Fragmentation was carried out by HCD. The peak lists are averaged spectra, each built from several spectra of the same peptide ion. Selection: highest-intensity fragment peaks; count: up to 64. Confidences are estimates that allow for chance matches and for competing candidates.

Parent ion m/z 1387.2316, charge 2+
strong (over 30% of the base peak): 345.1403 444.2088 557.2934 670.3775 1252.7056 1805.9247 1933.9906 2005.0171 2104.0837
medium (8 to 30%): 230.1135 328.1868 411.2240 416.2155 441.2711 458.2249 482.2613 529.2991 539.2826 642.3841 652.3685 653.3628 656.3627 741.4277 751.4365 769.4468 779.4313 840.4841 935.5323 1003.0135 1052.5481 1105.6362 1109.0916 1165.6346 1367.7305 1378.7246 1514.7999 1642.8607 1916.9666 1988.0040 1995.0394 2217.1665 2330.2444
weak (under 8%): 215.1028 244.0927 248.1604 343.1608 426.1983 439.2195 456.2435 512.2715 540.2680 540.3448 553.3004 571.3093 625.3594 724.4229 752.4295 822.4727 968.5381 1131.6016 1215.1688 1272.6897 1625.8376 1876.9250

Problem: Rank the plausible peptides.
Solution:
1. TQDVLLVAQYQFDFGLRPSIAYTK (99%)

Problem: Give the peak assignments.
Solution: 215.1028 = int DV | 230.1135 = b2 | 244.0927 = int QD | 248.1604 = y2 | 328.1868 = int DVL | 343.1608 = int QDV | 345.1403 = b3 | 411.2240 = y3 | 416.2155 = a4 | 426.1983 = b4-18 | 441.2711 = int DVLL | 444.2088 = b4 | 456.2435 = int QDVL | 482.2613 = y4 | 529.2991 = a5 | 539.2826 = b5-18 | 540.2680 = b5-17 | 557.2934 = b5 | 642.3841 = a6 | 652.3685 = b6-18 | 653.3628 = b6-18 13C | 670.3775 = b6 | 751.4365 = b7-18 | 752.4295 = b7-18 13C | 769.4468 = b7 | 779.4313 = y7 | 822.4727 = b8-18 | 840.4841 = b8 | 935.5323 = y8 | 968.5381 = b9 | 1003.0135 = y17(2+) | 1052.5481 = y18(2+) | 1105.6362 = y10 | 1109.0916 = y19(2+) | 1131.6016 = b10 | 1165.6346 = y20(2+) | 1215.1688 = y21(2+) | 1252.7056 = y11 | 1272.6897 = y22(2+) | 1367.7305 = y12 | 1378.7246 = precursor-17(2+) | 1514.7999 = y13 | 1625.8376 = y14-17 | 1642.8607 = y14 | 1805.9247 = y15 | 1916.9666 = y16-17 | 1933.9906 = y16 | 1988.0040 = y17-17 | 1995.0394 = b17 | 2005.0171 = y17 | 2104.0837 = y18 | 2217.1665 = y19 | 2330.2444 = y20

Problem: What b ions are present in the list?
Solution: b2, b3, b4, b5, b6, b7, b8, b9, b10 and b17.